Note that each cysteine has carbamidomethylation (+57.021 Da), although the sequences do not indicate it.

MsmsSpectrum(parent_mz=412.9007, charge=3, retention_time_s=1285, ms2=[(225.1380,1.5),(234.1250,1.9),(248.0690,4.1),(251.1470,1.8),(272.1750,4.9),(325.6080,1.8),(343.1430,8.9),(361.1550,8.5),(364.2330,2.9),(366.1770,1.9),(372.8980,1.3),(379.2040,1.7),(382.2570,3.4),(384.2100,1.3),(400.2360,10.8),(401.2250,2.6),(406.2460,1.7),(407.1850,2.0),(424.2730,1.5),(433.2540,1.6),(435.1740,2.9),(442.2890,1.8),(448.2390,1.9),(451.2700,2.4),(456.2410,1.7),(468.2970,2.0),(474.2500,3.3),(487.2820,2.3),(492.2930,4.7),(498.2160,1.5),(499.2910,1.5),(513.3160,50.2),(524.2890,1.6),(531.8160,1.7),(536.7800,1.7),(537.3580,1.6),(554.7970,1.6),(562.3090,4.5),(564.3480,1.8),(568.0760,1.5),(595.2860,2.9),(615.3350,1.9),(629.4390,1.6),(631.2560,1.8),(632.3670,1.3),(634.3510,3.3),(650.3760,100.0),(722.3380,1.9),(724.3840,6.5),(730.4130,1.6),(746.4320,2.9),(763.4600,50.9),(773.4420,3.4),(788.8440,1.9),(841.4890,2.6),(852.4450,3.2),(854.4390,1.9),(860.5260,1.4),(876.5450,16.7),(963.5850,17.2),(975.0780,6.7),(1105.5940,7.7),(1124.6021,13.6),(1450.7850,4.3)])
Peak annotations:
ion	m/z
y2	272.18
y3	400.24
y4	513.32
y5	650.38
y6	763.46
y7	876.55
y8	963.59
y9^2	562.31
b3	361.16
b6	724.38
y6-17	746.43
y9-18	1105.59
b3-18	343.14
int CS	248.07
int LLH	364.23
int SLLH	451.27
int LHLQ	492.29
Peptide matches:
#1 ICSLLHLQPR (confidence 99%)
Modifications: only the fixed ones | Molecular formula: C54H93N17O14S | Bonds covered: 8 of 9 | Observed mass: 1235.680 Da

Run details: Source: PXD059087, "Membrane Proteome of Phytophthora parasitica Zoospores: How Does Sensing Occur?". Biological source: Phytophthora nicotianae. Recorded for this sample: material: zoospore flagella membrane fraction; time: zoospore stage; medium: V8 liquid medium, then 2% water agar for 7 days, zoospores released in water; extract: membrane-enriched (Mem-PER), SDS-PAGE gel band in-gel tryptic digest. Digestion enzyme: trypsin. Mass spectrometer used: timsTOF Pro.